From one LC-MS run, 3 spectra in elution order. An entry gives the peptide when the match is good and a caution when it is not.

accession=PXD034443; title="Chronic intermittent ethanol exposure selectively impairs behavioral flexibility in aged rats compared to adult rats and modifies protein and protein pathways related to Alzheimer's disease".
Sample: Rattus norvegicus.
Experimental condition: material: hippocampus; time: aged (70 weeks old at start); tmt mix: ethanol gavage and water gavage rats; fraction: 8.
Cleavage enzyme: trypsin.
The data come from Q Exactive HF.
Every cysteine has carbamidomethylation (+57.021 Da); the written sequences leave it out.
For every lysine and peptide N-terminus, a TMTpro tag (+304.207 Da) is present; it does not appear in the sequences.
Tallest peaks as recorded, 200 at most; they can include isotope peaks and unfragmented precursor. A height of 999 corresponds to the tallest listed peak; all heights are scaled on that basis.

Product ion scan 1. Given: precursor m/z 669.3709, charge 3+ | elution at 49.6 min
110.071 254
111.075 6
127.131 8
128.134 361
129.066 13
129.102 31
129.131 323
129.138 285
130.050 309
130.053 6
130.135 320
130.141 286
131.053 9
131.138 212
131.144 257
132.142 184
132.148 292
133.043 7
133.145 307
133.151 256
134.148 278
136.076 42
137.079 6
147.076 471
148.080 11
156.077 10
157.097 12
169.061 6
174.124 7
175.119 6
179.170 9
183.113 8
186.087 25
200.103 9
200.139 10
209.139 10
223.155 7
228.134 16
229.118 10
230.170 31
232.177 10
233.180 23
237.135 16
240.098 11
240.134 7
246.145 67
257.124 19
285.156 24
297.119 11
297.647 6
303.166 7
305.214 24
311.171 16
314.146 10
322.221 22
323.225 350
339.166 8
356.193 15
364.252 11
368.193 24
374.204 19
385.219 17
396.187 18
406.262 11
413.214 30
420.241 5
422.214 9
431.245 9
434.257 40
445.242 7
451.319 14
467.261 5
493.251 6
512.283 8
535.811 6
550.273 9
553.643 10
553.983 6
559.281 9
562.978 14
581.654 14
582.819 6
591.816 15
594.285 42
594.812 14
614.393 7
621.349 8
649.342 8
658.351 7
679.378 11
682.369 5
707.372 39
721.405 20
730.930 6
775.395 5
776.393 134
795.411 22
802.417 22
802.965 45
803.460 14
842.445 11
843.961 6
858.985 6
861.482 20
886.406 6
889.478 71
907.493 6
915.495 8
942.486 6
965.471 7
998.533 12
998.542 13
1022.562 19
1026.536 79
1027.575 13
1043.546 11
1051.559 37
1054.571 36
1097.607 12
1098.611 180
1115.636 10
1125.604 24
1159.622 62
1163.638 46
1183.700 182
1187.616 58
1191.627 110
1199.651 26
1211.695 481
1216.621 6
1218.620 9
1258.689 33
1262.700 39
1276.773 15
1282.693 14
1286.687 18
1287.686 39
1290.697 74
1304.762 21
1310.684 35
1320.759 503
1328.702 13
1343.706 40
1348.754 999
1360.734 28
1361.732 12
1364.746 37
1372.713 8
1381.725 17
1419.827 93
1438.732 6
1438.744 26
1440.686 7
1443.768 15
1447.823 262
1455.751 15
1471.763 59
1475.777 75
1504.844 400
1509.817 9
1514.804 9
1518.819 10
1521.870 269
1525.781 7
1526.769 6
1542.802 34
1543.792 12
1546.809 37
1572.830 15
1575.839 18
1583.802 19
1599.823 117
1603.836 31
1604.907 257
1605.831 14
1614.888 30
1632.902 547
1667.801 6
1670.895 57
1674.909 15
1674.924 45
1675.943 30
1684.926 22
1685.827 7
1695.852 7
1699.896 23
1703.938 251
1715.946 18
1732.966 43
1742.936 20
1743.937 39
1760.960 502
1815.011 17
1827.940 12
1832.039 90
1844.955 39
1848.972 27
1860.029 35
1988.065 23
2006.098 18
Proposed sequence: no reliable match

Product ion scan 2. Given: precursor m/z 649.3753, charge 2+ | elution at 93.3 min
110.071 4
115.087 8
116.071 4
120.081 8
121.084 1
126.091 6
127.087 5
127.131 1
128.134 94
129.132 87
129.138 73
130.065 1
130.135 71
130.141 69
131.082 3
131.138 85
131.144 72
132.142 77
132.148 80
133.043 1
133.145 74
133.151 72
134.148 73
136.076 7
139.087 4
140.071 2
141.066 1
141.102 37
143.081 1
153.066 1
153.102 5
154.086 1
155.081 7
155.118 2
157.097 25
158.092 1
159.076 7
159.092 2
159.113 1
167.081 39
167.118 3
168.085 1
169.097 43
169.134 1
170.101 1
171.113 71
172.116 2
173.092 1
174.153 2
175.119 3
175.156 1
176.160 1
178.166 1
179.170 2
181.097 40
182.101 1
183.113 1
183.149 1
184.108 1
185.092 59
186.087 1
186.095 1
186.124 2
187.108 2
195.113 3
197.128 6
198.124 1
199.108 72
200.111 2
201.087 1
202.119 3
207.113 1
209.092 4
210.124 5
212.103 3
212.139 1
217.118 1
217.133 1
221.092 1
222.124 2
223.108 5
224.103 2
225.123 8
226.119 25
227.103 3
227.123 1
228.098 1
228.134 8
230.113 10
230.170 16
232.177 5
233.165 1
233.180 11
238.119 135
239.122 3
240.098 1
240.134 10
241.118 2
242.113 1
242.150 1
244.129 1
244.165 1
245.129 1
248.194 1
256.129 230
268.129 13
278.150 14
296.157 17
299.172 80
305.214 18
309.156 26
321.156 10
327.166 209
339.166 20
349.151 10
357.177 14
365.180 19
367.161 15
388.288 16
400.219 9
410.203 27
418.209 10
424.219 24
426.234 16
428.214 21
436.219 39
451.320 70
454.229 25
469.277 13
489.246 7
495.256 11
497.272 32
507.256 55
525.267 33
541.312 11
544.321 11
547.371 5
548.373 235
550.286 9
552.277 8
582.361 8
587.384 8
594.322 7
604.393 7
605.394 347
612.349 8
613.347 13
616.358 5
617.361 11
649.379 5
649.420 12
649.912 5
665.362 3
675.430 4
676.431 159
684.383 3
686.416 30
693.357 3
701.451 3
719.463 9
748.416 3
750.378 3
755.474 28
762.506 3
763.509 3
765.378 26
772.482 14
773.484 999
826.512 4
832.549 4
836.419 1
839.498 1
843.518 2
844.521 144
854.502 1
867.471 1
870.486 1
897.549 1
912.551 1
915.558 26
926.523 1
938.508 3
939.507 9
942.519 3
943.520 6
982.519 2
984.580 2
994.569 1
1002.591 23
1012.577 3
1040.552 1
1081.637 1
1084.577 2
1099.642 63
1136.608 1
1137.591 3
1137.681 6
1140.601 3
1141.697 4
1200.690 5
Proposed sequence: M(+15.99)SPGGPK
Certainty: unlikely, 30%
Peak assignments: 451.320 (y1) | 548.373 (y2) | 605.394 (y3) | 693.357 (b4) | 750.378 (b5) | 587.384 (y3-H2O) | 665.362 (a4) | 649.379 (precursor 2+) | 305.214 (intact tag) | 127.131 (reporter) | 128.134 (reporter) | 129.132 (reporter) | 129.138 (reporter) | 130.135 (reporter) | 130.141 (reporter) | 131.138 (reporter) | 131.144 (reporter) | 132.142 (reporter) | 132.148 (reporter) | 133.145 (reporter) | 133.151 (reporter) | 134.148 (reporter)

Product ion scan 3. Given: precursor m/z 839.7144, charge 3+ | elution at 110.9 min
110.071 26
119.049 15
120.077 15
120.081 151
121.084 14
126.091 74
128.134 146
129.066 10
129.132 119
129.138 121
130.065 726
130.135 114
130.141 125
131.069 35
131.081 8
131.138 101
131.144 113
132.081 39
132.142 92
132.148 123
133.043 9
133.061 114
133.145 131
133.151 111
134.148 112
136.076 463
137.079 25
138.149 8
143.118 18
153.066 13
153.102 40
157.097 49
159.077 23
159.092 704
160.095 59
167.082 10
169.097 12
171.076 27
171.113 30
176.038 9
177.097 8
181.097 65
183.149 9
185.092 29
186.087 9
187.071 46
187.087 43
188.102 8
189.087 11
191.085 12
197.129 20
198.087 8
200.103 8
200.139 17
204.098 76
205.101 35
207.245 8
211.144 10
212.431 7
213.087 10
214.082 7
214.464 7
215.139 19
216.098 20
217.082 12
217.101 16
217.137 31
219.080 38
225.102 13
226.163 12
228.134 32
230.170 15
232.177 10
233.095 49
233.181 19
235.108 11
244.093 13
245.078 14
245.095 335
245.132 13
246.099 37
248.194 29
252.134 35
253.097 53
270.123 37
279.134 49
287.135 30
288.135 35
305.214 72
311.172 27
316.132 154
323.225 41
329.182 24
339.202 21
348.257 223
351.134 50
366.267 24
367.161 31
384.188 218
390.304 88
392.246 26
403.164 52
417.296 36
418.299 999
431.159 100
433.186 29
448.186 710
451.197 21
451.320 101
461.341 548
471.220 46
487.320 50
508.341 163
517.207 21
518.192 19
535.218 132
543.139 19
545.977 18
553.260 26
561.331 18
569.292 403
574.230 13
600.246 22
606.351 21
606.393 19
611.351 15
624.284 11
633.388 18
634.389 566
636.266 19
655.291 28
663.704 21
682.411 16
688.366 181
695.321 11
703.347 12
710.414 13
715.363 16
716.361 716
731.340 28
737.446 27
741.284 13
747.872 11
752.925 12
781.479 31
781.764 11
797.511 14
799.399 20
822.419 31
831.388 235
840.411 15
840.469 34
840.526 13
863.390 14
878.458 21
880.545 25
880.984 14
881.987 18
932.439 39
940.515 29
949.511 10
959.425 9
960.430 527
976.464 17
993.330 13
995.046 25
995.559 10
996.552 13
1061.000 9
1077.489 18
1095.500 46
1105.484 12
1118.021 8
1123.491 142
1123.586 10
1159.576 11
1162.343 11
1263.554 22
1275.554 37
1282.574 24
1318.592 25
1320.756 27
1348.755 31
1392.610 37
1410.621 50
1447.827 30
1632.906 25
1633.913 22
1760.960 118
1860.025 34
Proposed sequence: not identified